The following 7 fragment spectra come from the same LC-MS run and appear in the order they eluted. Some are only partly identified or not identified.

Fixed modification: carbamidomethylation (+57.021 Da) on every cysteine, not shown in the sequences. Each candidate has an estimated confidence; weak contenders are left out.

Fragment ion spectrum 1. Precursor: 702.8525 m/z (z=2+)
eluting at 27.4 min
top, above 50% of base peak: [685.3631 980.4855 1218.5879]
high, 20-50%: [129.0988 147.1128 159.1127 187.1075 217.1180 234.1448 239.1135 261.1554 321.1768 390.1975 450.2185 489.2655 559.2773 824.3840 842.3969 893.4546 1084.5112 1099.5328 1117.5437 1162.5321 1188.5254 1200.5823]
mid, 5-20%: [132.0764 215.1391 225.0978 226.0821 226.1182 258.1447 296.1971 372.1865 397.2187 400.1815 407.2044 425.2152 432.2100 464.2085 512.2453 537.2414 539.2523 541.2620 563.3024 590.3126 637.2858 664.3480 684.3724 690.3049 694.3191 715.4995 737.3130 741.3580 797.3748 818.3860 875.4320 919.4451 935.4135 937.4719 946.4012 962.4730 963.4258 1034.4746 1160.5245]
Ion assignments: none made
Suggested sequence: not identified

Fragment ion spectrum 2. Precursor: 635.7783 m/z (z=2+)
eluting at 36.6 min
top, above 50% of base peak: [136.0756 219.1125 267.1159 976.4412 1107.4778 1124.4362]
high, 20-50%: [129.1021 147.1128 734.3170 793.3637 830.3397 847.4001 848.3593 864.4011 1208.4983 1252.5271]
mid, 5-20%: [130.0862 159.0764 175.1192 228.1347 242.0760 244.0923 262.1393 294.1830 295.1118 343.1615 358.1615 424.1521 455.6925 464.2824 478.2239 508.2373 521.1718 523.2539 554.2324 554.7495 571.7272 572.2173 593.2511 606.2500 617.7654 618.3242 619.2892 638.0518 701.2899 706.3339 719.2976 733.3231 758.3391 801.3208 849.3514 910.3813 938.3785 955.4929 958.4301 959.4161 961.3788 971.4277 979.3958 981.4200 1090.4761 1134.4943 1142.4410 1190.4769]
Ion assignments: none made
Suggested sequence: no peptide assigned

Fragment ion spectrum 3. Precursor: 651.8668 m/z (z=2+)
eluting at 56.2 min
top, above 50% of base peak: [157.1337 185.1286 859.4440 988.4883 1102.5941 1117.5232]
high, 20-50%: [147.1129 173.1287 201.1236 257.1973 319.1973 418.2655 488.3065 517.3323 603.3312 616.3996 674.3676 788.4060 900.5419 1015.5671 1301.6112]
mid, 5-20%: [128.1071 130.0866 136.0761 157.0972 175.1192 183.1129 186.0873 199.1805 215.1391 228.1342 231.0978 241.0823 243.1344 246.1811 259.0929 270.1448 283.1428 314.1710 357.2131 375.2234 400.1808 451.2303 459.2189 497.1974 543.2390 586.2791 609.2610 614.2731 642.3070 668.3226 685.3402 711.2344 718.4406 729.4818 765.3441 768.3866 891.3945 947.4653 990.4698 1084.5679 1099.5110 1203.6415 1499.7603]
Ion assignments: 147.1129 -> y(1) +K, 319.1973 -> y(3) +TA, 418.2655 -> y(4) +V, 517.3323 -> y(5) +V, 616.3996 -> y(6) +V, 729.4818 -> y(7) +I, 900.5419 -> y(9) +GN, 1015.5671 -> y(10) +N(+0.98), 1102.5941 -> y(11) +S, 1203.6415 -> y(12) +T, 201.1236 -> b(2) +VT, 130.0866 -> y(1)-17, 183.1129 -> b(2)-18, 270.1448 -> b(3)-18, 768.3866 -> b(8)-18, 173.1287 -> a(2), 400.1808 -> N(+0.98)GNI internal
Suggested sequence: VTSN(+0.98)GNIVVVTAK
Conf.: very strong
Alternative assignments: none

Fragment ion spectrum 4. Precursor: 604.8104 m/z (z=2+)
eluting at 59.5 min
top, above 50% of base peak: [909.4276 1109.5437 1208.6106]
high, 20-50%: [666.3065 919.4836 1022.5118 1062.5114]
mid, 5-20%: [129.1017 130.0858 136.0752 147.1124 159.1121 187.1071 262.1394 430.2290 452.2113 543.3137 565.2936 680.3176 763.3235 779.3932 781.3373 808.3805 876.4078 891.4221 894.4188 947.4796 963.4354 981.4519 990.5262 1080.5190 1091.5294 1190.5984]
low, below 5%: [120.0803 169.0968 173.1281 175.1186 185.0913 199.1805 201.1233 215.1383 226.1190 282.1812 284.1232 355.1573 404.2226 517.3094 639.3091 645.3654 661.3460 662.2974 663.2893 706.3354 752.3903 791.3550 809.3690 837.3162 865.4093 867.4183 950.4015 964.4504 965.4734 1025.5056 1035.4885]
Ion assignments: 147.1124 -> y(1) +K, 262.1394 -> y(2) +D, 430.2290 -> y(4) +PA, 543.3137 -> y(5) +L, 680.3176 -> y(6) +D(+21.98), 808.3805 -> y(7) +Q, 909.4276 -> y(8) +T, 1022.5118 -> y(9) +L, 1109.5437 -> y(10) +S, 187.1071 -> b(2) +VS, 666.3065 -> b(6), 779.3932 -> b(7) +L, 947.4796 -> b(9) +PA, 1062.5114 -> b(10) +D, 129.1017 -> y(1)-18, 130.0858 -> y(1)-17, 663.2893 -> y(6)-17, 791.3550 -> y(7)-17, 891.4221 -> y(8)-18, 1091.5294 -> y(10)-18, 169.0968 -> b(2)-18, 282.1812 -> b(3)-18, 159.1121 -> a(2), 919.4836 -> a(9), 1208.6106 -> p, 173.1281 -> SL-28 internal, 201.1233 -> SL internal, 215.1383 -> LT internal, 284.1232 -> PAD internal
Suggested sequence: VSLTQDLPADK plus a sodium ion in place of a proton (+21.982 Da), site not determined
Conf.: strong
Alternative assignments: none

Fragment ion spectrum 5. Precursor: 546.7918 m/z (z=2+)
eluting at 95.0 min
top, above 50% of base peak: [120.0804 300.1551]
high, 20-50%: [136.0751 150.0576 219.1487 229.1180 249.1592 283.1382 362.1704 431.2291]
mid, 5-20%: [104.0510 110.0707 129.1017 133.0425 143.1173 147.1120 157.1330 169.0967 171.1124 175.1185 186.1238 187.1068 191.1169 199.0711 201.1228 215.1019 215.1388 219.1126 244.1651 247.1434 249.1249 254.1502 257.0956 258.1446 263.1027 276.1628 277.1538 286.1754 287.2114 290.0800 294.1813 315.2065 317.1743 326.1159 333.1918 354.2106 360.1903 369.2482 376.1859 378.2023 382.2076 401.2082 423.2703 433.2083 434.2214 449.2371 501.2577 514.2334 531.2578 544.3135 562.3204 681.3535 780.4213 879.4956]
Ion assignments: 150.0576 -> y(1) +M, 249.1249 -> y(2) +V, 531.2578 -> y(5) +PAN, 277.1538 -> b(2) +YL, 378.2023 -> b(3) +T, 449.2371 -> b(4) +A, 562.3204 -> b(5) +L, 514.2334 -> y(5)-17, 360.1903 -> b(3)-18, 431.2291 -> b(4)-18, 544.3135 -> b(5)-18, 249.1592 -> a(2), 104.0510 -> imm. M, 136.0751 -> imm. Y
Suggested sequence: YLTALPANVM
Conf.: very strong
Alternative assignments: none

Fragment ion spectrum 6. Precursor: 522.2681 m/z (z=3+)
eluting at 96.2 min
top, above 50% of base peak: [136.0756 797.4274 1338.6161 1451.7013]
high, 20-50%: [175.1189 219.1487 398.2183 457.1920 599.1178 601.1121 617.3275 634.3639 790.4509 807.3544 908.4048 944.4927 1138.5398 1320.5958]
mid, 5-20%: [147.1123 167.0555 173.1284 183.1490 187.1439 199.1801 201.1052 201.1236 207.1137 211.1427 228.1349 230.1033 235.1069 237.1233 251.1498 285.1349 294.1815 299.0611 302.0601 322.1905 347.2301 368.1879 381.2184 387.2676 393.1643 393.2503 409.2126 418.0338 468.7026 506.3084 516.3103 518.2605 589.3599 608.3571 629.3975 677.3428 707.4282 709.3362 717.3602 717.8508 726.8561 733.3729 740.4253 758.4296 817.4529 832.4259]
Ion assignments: 175.1189 -> y(1) +R, 387.2676 -> y(3) +VL, 516.3103 -> y(4) +E, 629.3975 -> y(5) +L, 758.4296 -> y(6) +E, 1138.5398 -> y(9) +VQD(+37.95), 1338.6161 -> y(11) +AE, 1451.7013 -> y(12) +L, 807.3544 -> b(7), 740.4253 -> y(6)-18, 1320.5958 -> y(11)-18, 199.1801 -> a(2)
Suggested sequence: LLAEVQDELEVLR plus a calcium ion in place of two protons (+37.947 Da), site not determined
Conf.: strong
Alternative assignments: none

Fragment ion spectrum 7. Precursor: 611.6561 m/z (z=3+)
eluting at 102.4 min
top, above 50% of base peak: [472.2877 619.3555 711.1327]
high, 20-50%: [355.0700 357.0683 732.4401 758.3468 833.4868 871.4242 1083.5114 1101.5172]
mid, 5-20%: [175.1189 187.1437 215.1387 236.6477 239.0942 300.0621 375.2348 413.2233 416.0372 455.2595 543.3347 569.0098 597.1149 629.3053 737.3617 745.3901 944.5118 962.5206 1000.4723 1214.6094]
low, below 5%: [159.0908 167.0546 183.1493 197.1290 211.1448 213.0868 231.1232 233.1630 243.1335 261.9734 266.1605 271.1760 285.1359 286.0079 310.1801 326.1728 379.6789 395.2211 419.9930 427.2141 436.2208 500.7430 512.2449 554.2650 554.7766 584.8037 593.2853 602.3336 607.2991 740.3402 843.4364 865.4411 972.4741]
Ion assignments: 175.1189 -> y(1) +R, 375.2348 -> y(3) +SI, 472.2877 -> y(4) +P, 236.6477 -> y(4)^2, 619.3555 -> y(5) +F, 310.1801 -> y(5)^2, 732.4401 -> y(6) +L, 833.4868 -> y(7) +T, 962.5206 -> y(8) +E, 266.1605 -> b(2) +KH, 413.2233 -> b(3) +F, 629.3053 -> b(5) +SE, 758.3468 -> b(6) +E, 379.6789 -> b(6)^2, 871.4242 -> b(7) +L, 436.2208 -> b(7)^2, 1000.4723 -> b(8) +E, 500.7430 -> b(8)^2, 1101.5172 -> b(9) +T, 1214.6094 -> b(10) +L, 271.1760 -> y(2)-17, 455.2595 -> y(4)-17, 602.3336 -> y(5)-17, 944.5118 -> y(8)-18, 395.2211 -> b(3)-18, 740.3402 -> b(6)-18, 427.2141 -> b(7)-18^2, 1083.5114 -> b(9)-18, 843.4364 -> a(7), 972.4741 -> a(8), 187.1437 -> TL-28 internal, 197.1290 -> TL-18 internal, 215.1387 -> TL internal, 243.1335 -> EL internal, 285.1359 -> HF internal
Suggested sequence: KHFSEELETLFPSIR
Conf.: moderate
Alternative assignments: none

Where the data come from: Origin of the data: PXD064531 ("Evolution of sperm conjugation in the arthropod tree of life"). Spermatostyles microdissected from seminal vesicles, sperm removed, solubilised in Laemmli buffer, separated by SDS-PAGE into 4 slices, in-gel trypsin digestion; nanoLC C18 90 min gradient on Orbitrap Fusion Lumos, data-dependent top-20 CID MS/MS. Experimental condition: organism: Cuerna striata; material: spermatostyles (pooled from several males); extract: SDS-PAGE gel slice, in-gel tryptic digest; fraction: gel slice 2. Protease for the digest: trypsin. Instrument | Orbitrap Fusion Lumos.